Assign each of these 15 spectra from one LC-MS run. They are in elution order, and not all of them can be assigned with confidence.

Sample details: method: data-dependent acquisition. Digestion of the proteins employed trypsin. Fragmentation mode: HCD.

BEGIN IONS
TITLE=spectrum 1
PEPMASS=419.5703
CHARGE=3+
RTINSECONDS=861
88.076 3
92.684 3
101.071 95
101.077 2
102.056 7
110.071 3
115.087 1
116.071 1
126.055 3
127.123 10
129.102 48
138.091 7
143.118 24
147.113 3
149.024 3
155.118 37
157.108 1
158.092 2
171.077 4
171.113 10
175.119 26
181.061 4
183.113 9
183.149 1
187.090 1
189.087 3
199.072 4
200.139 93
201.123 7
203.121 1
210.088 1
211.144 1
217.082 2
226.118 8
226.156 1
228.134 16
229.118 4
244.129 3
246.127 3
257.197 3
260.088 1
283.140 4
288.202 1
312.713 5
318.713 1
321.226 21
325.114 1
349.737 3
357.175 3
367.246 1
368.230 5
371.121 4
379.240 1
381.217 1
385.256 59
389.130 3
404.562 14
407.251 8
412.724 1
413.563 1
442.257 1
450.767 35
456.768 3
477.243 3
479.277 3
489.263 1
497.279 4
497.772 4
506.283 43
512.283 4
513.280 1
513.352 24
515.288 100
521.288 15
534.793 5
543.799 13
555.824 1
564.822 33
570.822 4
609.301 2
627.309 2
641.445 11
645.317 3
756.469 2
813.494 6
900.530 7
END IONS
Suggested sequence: [+57.0215]-AVESGDKKPLR
How sure: leaning, 80%
Lower-ranked matches: anything else (doubtful, 20%)
Assignments:
a1	101.071
Imm-E	102.056
y1-H2O	157.108
y1-NH3	158.092
y1	175.119
internal PL-CO	183.149
internal ES-CO	189.087
internal ES-H2O	199.072
a2	200.139
internal VE-CO	201.123
internal PL	211.144
internal ES	217.082
internal KP	226.156
b2	228.134
internal VE	229.118
internal DK	244.129
internal KK	257.197
internal SGD	260.088
y2	288.202
y5-NH3++	312.713
y5++	321.226
b3	357.175
y3-H2O	367.246
y3-NH3	368.230
y3	385.256
internal ESGD	389.130
y7++	407.251
p-H2O+++	413.563
y8-NH3++	442.257
y8++	450.767
y9-H2O++	506.283
y4	513.352
y9++	515.288
y10++	564.822
y5	641.445
y6	756.469
y7	813.494
y8	900.530

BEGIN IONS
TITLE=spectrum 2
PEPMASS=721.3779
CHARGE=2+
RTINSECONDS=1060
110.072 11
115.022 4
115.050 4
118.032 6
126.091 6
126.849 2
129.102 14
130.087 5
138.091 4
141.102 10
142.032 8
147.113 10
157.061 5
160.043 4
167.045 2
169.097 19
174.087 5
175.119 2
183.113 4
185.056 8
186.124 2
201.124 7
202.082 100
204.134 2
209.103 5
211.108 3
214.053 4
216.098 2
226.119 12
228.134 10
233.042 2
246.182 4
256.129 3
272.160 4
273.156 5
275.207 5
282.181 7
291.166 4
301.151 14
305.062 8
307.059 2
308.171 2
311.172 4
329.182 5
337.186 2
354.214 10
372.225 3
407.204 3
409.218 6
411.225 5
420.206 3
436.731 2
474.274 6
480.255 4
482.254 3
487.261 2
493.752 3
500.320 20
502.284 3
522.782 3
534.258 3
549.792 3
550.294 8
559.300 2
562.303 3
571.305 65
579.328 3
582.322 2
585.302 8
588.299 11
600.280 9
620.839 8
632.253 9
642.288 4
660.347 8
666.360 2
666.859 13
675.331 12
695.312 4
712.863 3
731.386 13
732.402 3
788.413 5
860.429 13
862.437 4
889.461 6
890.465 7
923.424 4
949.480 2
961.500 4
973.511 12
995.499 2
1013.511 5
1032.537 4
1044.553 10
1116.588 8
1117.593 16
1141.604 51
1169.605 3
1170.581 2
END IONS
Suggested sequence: TK[+42.0106]HAVTEASPMVK isolated at M+1
How sure: tentative, 50%
Lower-ranked matches: [+42.0106]-TKHAVTEASPMVK isolated at M+1 (doubtful, 10%); anything else (tentative, 40%)
Positional isomers that this scan does not fully resolve.
Assignments, assuming the first:
Imm-H	110.072
Imm-K(ac)-NH3	126.091
y1-H2O	129.102
y1-NH3	130.087
y1	147.113
y2	246.182
b2	272.160
b3	409.218
y4	474.274
b4	480.255
b5-NH3	562.303
b5	579.328
y11++	585.302
y8	862.437
b9-H2O	949.480
y9	961.500
y10	1032.537
y11	1169.605

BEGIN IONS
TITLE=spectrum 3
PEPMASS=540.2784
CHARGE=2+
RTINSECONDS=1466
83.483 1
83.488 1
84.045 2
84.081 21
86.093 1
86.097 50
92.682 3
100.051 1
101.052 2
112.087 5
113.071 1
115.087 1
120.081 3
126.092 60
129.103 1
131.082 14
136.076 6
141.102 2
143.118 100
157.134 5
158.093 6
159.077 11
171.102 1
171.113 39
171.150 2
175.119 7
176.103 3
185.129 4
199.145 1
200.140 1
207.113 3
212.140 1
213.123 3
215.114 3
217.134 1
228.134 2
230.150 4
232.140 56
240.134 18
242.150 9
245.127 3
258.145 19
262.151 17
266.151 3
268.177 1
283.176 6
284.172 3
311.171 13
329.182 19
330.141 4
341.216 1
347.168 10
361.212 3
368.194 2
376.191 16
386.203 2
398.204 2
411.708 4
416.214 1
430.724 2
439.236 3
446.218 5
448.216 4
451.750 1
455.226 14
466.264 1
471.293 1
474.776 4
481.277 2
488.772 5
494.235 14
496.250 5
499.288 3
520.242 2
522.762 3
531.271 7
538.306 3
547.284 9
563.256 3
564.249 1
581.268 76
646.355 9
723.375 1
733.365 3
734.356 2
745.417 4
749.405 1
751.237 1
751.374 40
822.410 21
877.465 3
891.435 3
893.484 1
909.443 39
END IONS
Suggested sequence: GLSAK[+42.0106]SFDGR
How sure: fairly confident, 90%
Assignments:
Imm-L/I	86.097
Imm-R-NH3	112.087
Imm-F	120.081
Imm-K(ac)-NH3	126.092
internal SA-CO	131.082
a2	143.118
y1-NH3	158.093
internal SA	159.077
b2	171.113
y1	175.119
y2-NH3	215.114
a3	230.150
y2	232.140
b3-H2O	240.134
internal AK[+42.0106]	242.150
b3	258.145
b4-H2O	311.171
b4	329.182
y3-NH3	330.141
y3	347.168
y6++	376.191
y7++	411.708
internal SAK[+42.0106]S	416.214
y8-H2O++	446.218
y8++	455.226
a5	471.293
b5-H2O	481.277
y4	494.235
b5	499.288
internal K[+42.0106]SFD	520.242
p-H2O++	531.271
y5-H2O	563.256
y5	581.268
y6-H2O	733.365
y6	751.374
y7	822.410
y8-H2O	891.435
y8	909.443

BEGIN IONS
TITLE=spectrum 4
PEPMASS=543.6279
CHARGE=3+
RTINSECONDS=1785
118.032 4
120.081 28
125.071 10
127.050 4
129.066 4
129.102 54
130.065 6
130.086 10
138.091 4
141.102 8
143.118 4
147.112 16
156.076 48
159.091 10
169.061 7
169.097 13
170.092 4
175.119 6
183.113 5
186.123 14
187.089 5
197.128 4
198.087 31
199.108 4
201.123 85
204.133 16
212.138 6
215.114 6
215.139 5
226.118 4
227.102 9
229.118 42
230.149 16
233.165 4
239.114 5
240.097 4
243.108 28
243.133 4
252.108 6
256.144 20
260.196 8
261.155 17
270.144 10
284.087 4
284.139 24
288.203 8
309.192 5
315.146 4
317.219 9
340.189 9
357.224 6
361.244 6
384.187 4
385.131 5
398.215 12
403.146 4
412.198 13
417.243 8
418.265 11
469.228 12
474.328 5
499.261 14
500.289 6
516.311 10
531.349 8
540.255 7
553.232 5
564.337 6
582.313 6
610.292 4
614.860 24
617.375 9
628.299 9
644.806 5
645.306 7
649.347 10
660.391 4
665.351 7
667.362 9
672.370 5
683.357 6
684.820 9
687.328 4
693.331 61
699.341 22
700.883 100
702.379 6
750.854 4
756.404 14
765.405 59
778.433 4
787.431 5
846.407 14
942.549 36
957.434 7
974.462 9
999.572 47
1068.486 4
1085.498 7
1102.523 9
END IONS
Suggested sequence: VEGDTKPELE[+57.0215]LTLK
How sure: leaning, 65%
Lower-ranked matches: anything else (doubtful, 35%)
Assignments:
y1-H2O	129.102
y1-NH3	130.086
y1	147.112
a2	201.123
b2	229.118
y2	260.196
y3	361.244
internal EGDT	403.146
y4	474.328
y8++	500.289
y9++	564.337
y10++	614.860
y5	660.391
y11++	672.370
y12++	700.883
y13-H2O++	756.404
y13++	765.405
y8	999.572

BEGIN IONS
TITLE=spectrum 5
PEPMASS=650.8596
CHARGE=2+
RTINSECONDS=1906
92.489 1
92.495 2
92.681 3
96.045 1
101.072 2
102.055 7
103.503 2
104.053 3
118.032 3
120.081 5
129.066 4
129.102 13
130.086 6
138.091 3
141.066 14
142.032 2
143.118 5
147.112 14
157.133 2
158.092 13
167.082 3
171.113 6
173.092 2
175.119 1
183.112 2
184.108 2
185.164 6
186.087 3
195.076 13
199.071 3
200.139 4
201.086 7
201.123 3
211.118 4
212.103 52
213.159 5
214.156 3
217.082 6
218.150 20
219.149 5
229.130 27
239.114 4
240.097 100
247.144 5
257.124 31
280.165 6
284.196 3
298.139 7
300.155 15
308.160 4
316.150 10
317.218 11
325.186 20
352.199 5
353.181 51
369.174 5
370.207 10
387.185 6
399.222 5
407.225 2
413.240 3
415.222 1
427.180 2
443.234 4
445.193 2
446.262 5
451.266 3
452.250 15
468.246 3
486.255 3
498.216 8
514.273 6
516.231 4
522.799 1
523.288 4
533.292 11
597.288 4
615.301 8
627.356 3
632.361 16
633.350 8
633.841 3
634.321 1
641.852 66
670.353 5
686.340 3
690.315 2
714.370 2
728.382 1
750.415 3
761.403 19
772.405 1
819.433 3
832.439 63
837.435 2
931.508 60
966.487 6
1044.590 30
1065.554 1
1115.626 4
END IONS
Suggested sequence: no reliable match

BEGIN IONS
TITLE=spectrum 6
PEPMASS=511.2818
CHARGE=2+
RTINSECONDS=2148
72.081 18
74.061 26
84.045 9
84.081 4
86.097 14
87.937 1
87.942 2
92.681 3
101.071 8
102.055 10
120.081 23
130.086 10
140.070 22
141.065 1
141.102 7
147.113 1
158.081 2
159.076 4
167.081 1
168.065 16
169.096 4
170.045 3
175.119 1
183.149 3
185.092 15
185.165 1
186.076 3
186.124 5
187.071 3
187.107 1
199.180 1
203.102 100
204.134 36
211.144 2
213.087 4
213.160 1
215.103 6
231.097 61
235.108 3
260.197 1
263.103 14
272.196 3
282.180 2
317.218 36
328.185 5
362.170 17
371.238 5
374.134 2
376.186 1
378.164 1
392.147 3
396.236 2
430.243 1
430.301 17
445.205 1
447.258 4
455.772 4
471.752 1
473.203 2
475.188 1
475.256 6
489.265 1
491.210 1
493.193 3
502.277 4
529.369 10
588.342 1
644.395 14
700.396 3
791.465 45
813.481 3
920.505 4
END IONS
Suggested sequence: not identified

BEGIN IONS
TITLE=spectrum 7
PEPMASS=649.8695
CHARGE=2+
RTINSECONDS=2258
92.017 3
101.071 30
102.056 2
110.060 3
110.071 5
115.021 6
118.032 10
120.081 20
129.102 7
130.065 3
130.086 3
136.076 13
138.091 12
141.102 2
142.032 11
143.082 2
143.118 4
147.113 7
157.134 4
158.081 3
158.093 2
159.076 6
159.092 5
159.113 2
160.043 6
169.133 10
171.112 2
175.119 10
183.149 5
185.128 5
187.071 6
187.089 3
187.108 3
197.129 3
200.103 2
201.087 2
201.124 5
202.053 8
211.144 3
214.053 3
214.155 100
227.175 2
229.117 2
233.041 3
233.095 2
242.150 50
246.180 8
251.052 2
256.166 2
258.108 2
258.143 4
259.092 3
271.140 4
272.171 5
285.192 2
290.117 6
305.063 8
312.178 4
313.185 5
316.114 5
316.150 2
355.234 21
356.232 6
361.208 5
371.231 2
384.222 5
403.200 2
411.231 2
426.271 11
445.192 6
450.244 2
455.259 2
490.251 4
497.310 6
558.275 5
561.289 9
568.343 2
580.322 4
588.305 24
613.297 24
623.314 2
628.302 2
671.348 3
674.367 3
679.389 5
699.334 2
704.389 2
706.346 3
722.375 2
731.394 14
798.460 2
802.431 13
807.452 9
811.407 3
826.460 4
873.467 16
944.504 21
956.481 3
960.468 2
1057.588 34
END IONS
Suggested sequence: [+57.0215]-AILAAAGIAEDVK
How sure: leaning, 70%
Lower-ranked matches: anything else (doubtful, 30%)
Assignments:
a1	101.071
Imm-E	102.056
y1-H2O	129.102
y1-NH3	130.086
internal AA	143.082
internal GI-CO	143.118
y1	147.113
internal LA-CO	157.134
internal GI	171.112
internal LA	185.128
internal AAG	200.103
internal AE	201.087
a2	214.155
internal IL	227.175
b2	242.150
y2	246.180
internal LAA	256.166
internal AAAG	271.140
internal AAGI	313.185
internal AED	316.114
b3	355.234
y3	361.208
b4	426.271
y4	490.251
b5	497.310
y5	561.289
b6	568.343
y6	674.367
y7	731.394
y8	802.431
y9	873.467
y10	944.504
y11	1057.588

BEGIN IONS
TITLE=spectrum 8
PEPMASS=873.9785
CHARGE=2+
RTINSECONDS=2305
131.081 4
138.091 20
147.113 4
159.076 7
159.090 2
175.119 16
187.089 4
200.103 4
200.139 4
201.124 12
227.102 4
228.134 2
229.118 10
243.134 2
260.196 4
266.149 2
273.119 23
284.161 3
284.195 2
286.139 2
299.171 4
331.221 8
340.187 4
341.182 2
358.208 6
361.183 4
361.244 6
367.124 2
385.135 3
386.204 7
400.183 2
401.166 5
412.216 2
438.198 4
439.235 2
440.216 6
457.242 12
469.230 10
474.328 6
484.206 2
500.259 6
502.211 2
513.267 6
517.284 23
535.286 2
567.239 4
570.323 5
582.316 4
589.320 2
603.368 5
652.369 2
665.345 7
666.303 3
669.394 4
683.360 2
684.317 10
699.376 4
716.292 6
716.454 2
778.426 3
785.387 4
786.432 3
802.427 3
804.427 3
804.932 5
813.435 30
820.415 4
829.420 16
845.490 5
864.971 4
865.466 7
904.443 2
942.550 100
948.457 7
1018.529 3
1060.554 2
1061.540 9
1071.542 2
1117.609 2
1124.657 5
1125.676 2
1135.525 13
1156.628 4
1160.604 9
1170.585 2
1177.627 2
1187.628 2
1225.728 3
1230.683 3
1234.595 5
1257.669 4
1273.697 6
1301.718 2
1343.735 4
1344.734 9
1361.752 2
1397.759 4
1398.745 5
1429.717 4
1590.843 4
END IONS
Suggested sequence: SANIALVLYK[+42.0106]DGERR
How sure: fairly confident, 90%
Assignments:
a2	131.081
b2	159.076
y1	175.119
b3	273.119
internal ALV	284.195
internal ANI	299.171
y2	331.221
a4	358.208
b4	386.204
b5-H2O	439.235
b5-NH3	440.216
b5	457.242
y4-NH3	500.259
y4	517.284
b6	570.323
y9++	589.320
b7-NH3	652.369
b7	669.394
y6-NH3	785.387
y13-NH3++	786.432
y6	802.427
p-H2O++	864.971
p-NH3++	865.466
y7-NH3	948.457
y8-H2O	1060.554
y8-NH3	1061.540
y9-NH3	1160.604
y9	1177.627
b11	1230.683
y10-NH3	1273.697
y11-H2O	1343.735
y11-NH3	1344.734
y11	1361.752

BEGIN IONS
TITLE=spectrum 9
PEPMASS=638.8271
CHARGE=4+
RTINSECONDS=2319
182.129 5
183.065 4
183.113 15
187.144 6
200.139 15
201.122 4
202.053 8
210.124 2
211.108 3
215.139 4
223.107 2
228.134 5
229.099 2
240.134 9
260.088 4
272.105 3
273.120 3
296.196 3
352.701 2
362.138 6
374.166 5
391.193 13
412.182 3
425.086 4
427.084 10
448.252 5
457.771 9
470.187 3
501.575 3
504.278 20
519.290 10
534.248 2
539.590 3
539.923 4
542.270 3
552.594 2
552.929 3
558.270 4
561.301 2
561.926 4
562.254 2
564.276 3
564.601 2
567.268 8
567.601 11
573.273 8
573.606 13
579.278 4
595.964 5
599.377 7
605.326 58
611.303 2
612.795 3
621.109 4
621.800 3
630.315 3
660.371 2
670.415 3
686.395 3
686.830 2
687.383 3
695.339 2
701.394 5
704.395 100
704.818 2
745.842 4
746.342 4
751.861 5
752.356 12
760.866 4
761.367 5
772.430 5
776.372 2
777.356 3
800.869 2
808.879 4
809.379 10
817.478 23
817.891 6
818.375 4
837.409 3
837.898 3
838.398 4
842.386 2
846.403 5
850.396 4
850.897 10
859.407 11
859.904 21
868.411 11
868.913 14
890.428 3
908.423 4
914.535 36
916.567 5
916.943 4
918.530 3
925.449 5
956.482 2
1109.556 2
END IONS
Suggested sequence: QVSDGVAHIH[+57.0215]ASFNNTIVTITDR
How sure: doubtful, 35%
Lower-ranked matches: anything else (leaning, 65%)
Assignments:
internal VT-H2O	183.113
internal TI-CO	187.144
a2	200.139
internal VT	201.122
b2-H2O	210.124
b2-NH3	211.108
internal TI	215.139
b2	228.134
internal SDG	260.088
y2-NH3	273.120
y6++	352.701
y3-NH3	374.166
y3	391.193
b4-H2O	412.182
b5-NH3	470.187
y4	504.278
b10-H2O++	542.270
b16+++	579.278
y5	605.326
b12-NH3++	621.800
b12++	630.315
b13-NH3++	695.339
y6	704.395
b14-H2O++	751.861
b14-NH3++	752.356
b14++	760.866
b14++ M+1	761.367
b8-H2O	776.372
b8-NH3	777.356
b15-H2O++	808.879
b15-NH3++	809.379
y7	817.478
b15++	817.891
b16-H2O++	859.407
b16-NH3++	859.904
b16++	868.411
b16++ M+1	868.913
y8	918.530

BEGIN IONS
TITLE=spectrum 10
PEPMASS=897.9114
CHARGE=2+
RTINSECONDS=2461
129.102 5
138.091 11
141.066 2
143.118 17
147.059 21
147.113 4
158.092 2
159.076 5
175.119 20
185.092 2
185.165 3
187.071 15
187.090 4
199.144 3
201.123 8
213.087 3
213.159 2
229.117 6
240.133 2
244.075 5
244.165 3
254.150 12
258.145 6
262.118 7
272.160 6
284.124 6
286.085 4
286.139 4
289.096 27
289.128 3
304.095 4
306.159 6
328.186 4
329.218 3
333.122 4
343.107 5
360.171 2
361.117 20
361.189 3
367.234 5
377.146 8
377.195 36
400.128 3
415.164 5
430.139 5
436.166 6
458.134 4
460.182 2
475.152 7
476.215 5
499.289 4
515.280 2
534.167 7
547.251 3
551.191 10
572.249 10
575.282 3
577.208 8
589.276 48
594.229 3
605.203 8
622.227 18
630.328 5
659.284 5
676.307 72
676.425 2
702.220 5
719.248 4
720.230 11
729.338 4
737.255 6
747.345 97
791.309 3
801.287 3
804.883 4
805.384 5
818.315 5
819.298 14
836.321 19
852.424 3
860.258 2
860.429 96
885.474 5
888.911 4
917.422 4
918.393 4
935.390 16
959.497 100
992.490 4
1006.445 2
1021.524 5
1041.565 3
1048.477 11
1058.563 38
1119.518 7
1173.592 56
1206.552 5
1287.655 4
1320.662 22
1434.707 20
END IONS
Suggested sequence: unassigned

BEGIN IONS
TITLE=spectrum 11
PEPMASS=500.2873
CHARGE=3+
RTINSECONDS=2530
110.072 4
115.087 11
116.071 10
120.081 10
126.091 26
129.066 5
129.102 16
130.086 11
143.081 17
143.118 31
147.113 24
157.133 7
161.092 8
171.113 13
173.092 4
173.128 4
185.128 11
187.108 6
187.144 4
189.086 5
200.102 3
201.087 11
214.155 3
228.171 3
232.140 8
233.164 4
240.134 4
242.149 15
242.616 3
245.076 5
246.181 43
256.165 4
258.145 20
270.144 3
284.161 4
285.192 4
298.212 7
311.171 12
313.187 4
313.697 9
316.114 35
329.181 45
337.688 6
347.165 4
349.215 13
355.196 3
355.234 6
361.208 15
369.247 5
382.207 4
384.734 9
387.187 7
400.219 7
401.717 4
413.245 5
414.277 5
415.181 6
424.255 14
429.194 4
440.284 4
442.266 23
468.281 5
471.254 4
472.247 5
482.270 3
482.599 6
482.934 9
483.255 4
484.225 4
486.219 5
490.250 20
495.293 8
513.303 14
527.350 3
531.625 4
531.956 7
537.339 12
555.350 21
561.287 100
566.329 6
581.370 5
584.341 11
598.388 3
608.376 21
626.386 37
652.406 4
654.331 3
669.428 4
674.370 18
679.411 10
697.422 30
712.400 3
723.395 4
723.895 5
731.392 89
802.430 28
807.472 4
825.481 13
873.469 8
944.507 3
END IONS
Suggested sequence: [+42.0106]-SKAILAAAGIAEDVK
How sure: tentative, 50%
Lower-ranked matches: SK[+42.0106]AILAAAGIAEDVK (doubtful, 35%); anything else (doubtful, 15%)
Positional isomers that this scan does not fully resolve.
Assignments, assuming the first:
internal AA-CO	115.087
internal AG	129.066
y1-H2O	129.102
y1-NH3	130.086
internal AA	143.081
internal GI-CO	143.118
y1	147.113
internal AI-CO	157.133
internal GI	171.113
internal AE-CO	173.092
internal AI	185.128
internal AAG	200.102
internal AE	201.087
y2-H2O	228.171
b2-H2O	240.134
internal AGI	242.149
internal ED	245.076
y2	246.181
internal LAA	256.165
b2	258.145
internal AIL	298.212
b3-H2O	311.171
internal AAGI	313.187
b6++	313.697
internal AED	316.114
b3	329.181
y6++	337.688
b7++	349.215
y3	361.208
internal AILA	369.247
b8++	384.734
y8++	401.717
b9++	413.245
internal AEDV	415.181
b4-H2O	424.255
internal IAED	429.194
b4	442.266
y4	490.250
a5	527.350
b5-H2O	537.339
b5	555.350
y5	561.287
a6	598.388
b6-H2O	608.376
b6	626.386
a7	669.428
y6	674.370
b7-H2O	679.411
b7	697.422
y7	731.392
y8	802.430
b9-H2O	807.472
b9	825.481
y9	873.469
y10	944.507

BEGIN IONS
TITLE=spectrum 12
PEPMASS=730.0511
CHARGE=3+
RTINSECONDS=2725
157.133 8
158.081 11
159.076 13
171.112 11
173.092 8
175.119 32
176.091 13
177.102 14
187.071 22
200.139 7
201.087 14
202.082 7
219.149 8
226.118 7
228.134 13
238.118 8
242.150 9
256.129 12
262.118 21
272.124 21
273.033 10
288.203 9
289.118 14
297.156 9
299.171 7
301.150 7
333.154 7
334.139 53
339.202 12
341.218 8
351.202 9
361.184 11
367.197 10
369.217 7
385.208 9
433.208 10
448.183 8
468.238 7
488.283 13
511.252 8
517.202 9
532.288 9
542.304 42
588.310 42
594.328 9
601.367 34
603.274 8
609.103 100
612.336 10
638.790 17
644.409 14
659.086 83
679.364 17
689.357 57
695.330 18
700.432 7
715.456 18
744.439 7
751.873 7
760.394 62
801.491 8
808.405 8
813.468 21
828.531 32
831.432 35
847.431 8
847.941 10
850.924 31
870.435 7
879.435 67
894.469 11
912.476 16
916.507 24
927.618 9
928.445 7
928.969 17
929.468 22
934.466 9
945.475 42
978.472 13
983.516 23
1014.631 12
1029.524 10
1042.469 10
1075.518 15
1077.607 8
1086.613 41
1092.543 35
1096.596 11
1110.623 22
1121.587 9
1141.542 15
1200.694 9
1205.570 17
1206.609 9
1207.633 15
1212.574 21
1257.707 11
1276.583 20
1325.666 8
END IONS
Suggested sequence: EAAIQVSNVAIFNAATGK[+42.0106]ADR
How sure: fairly confident, 90%
Assignments:
a2	173.092
y1	175.119
b2	201.087
b3	272.124
internal GK[+42.0106]A	299.171
internal VSN	301.150
internal FNA	333.154
internal IQV	341.218
y3	361.184
b4-H2O	367.197
b4	385.208
y5	588.310
b6-H2O	594.328
b6	612.336
y13-H2O++	679.364
y6	689.357
y7	760.394
y8	831.432
b9-H2O	894.469
b9	912.476
y9-NH3	928.445
y9	945.475
b10	983.516
y10-NH3	1075.518
y10	1092.543
b11	1096.596

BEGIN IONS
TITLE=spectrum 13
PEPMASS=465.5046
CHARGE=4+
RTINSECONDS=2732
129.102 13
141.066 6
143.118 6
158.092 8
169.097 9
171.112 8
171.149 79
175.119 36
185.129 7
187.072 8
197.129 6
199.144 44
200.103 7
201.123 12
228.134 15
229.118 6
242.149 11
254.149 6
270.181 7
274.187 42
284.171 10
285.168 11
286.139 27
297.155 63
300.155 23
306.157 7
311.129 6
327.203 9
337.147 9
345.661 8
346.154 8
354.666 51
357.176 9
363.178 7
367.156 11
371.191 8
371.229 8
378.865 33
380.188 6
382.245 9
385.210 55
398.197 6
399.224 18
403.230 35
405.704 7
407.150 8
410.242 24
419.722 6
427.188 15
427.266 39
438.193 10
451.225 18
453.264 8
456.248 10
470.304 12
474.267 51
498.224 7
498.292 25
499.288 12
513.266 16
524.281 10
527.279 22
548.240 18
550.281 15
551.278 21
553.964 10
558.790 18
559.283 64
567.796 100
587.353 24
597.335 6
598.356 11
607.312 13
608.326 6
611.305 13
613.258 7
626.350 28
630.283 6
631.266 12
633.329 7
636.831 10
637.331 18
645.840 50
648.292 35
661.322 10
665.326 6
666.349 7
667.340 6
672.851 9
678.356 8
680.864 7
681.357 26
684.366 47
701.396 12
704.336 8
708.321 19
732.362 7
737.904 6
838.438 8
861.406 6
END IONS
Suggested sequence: VVADIAGVPAQINIAEVR, carrying an aluminium ion in place of three protons (+23.958 Da) at an undetermined site
How sure: fairly confident, 90%
Assignments:
internal VA-CO	143.118
y1-NH3	158.092
internal PA	169.097
internal VA	171.112
a2	171.149
y1	175.119
internal IA	185.129
internal AD	187.072
internal VP	197.129
b2	199.144
internal AQ	200.103
internal DI-CO	201.123
internal IN	228.134
internal DI	229.118
internal QI	242.149
internal GVP	254.149
b3	270.181
y2	274.187
internal VAD	286.139
y5-H2O++	297.155
internal ADI	300.155
y5++	306.157
y6-NH3++	354.666
internal DIAG	357.176
y6++	363.178
internal ADIA	371.191
b4	385.210
internal VADI	399.224
internal PAQI	410.242
y7++	419.722
y3	427.188
y4	498.224
b5	498.292
internal PAQIN	524.281
y10-H2O++	558.790
y10-NH3++	559.283
y10++	567.796
a7	598.356
y11-H2O++	608.326
y5	611.305
b7	626.350
y12-H2O++	636.831
y12-NH3++	637.331
y12++	645.840
y13-NH3++	672.851
y13++	681.357
y6-NH3	708.321
y14++	737.904
y7	838.438

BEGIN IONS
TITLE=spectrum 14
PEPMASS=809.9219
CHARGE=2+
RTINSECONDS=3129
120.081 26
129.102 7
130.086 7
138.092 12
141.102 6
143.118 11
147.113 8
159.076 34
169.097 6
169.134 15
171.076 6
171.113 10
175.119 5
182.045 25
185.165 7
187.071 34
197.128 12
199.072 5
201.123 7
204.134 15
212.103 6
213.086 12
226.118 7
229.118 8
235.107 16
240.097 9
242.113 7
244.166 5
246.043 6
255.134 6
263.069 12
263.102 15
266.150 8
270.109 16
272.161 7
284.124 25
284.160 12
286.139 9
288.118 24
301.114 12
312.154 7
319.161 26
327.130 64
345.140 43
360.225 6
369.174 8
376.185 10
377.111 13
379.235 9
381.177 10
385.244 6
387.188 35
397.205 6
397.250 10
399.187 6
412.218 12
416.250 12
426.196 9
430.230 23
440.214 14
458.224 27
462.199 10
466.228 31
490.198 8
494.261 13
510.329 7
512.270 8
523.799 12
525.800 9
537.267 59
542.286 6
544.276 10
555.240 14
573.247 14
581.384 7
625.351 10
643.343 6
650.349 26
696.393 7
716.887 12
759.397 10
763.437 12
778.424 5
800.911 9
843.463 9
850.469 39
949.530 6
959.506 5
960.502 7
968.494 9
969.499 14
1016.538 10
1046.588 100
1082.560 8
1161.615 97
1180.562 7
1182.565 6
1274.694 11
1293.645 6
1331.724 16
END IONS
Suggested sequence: DATGIDPVSLIAFD[+57.0215]K
How sure: leaning, 75%
Lower-ranked matches: anything else (doubtful, 25%)
Assignments:
Imm-F	120.081
y1-H2O	129.102
y1-NH3	130.086
internal GI-CO	143.118
y1	147.113
a2	159.076
internal PV-CO	169.134
internal GI	171.113
b2	187.071
internal PV	197.128
internal SL	201.123
internal DP	213.086
internal ID	229.118
internal PVS-H2O	266.150
b3-H2O	270.109
internal TGI	272.161
internal PVS	284.160
internal GID	286.139
b3	288.118
internal DPV	312.154
y2	319.161
b4-H2O	327.130
b4	345.140
internal SLIA	385.244
internal TGID	387.188
internal DPVS	399.187
a5	430.230
b5-H2O	440.214
b5	458.224
y3	466.228
internal PVSLI	510.329
y9++	523.799
y4	537.267
b6-H2O	555.240
b6	573.247
y5	650.349
y13++	716.887
y6	763.437
p-H2O++	800.911
y7	850.469
y8	949.530
b10	969.499
y9	1046.588
b11	1082.560
y10	1161.615
y11	1274.694
y12	1331.724

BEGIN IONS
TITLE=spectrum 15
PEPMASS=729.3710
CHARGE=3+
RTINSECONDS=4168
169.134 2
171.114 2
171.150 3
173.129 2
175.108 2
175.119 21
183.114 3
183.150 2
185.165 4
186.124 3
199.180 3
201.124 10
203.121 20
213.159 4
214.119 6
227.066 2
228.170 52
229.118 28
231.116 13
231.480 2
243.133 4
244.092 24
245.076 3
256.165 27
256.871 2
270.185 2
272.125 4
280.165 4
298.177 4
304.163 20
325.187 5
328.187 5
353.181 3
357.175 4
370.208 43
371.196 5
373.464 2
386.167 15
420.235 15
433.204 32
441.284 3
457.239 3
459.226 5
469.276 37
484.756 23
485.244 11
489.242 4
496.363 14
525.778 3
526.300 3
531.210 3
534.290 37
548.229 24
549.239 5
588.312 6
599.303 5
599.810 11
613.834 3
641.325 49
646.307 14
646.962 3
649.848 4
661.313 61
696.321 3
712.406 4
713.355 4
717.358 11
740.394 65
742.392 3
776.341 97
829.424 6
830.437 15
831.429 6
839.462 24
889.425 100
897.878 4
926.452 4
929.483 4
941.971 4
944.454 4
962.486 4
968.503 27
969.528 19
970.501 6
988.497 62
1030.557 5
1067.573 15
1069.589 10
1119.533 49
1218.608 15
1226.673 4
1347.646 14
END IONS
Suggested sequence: [+57.0215]-VVNVGDVVEVMVLDIDEER
How sure: leaning, 70%
Lower-ranked matches: anything else (doubtful, 30%)
Assignments:
y1	175.119
internal VL-CO	185.165
internal VN-CO	186.124
internal VE-CO	201.124
internal VM-CO	203.121
internal VL	213.159
internal VN	214.119
internal DE-H2O	227.066
a2	228.170
internal VE	229.118
internal VM	231.116
internal DE	245.076
b2	256.165
internal VGD	272.125
y2	304.163
internal VVE	328.187
b3-NH3	353.181
b3	370.208
internal NVGD	386.167
y3	433.204
a4	441.284
internal VEVM	459.226
b4	469.276
b5	526.300
y4	548.229
b6	641.325
y5	661.313
b7	740.394
y6	776.341
b8	839.462
y7	889.425
b9	968.503
y8	988.497
b10	1067.573
y9	1119.533
y10	1218.608
y11	1347.646